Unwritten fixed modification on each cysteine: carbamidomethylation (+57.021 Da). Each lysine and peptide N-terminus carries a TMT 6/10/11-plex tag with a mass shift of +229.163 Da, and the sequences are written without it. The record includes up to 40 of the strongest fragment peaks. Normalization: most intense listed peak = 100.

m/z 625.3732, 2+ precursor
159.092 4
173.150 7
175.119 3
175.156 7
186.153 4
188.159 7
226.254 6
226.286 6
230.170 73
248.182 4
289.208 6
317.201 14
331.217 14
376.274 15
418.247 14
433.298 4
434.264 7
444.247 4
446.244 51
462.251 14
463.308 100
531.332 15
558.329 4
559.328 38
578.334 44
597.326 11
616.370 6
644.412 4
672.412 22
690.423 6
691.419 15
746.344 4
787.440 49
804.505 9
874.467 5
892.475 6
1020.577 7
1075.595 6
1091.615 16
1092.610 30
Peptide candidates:
1. SEIIN(deam)SK (confidence 99%)
Modifications: deamidation on N5 | Elemental formula: C49[13C]8H98N10[15N]2O18 | Theoretical neutral mass: 1248.7331 Da | Precursor mass error: -1.0 ppm | Intensity explained: 72% | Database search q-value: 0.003 | Protein match: Transmembrane protein 43 (TMEM43, Q9BTV4) | Organism: Homo sapiens | Order taken from the database: none
Peak annotations: 463.308 y2, 230.170 intact tag, 446.244 b2, 787.440 b5, 578.334 y3, 559.328 b3, 672.412 b4, 376.274 y1, 691.419 y4, 531.332 a3, 317.201 b1, 418.247 a2, 804.505 y5, 289.208 a1, 616.370 precursor-H2O^2, 874.467 b6

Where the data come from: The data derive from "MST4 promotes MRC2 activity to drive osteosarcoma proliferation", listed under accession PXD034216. The sample was taken from Homo sapiens. Recorded for this sample: strain: SaOS-2; material: osteosarcoma cells; tmt mix: MST4 overexpression and empty vector control, three replicates each. Digestion of the proteins employed trypsin. The instrument in this experiment was Orbitrap Fusion; ions were fragmented by HCD.